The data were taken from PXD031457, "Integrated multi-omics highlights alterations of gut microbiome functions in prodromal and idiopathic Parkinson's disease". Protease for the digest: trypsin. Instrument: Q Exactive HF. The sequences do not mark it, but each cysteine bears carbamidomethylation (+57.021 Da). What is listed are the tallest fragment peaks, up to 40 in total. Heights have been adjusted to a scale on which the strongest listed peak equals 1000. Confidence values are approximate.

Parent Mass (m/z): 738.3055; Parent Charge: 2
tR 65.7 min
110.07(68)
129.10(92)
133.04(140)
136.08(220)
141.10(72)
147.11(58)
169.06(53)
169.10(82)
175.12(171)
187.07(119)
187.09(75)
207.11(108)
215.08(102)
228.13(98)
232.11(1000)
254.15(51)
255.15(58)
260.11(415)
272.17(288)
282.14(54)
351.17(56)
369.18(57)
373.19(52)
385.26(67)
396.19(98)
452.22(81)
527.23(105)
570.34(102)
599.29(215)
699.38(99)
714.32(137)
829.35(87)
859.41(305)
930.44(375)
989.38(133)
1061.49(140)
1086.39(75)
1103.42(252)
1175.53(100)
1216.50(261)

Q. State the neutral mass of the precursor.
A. From (m/z − 1.00728) × 2 we get 1474.596 Da.

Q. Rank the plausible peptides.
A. CVINCDDFYNR
Conf.: very high

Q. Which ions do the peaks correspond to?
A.
  133.04 a1
  136.08 immonium Y
  175.12 y1
  228.13 int. IN
  232.11 a2
  260.11 b2
  373.19 b3
  452.22 y3
  599.29 y4
  714.32 y5
  829.35 y6
  989.38 y7
  1086.39 y8-NH3
  1103.42 y8
  1216.50 y9

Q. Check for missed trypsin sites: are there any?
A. The peptide contains none.

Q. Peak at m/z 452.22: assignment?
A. m/z: 452.22 | Ion: y3 | Description: the last 3 residues (YNR), charge 1+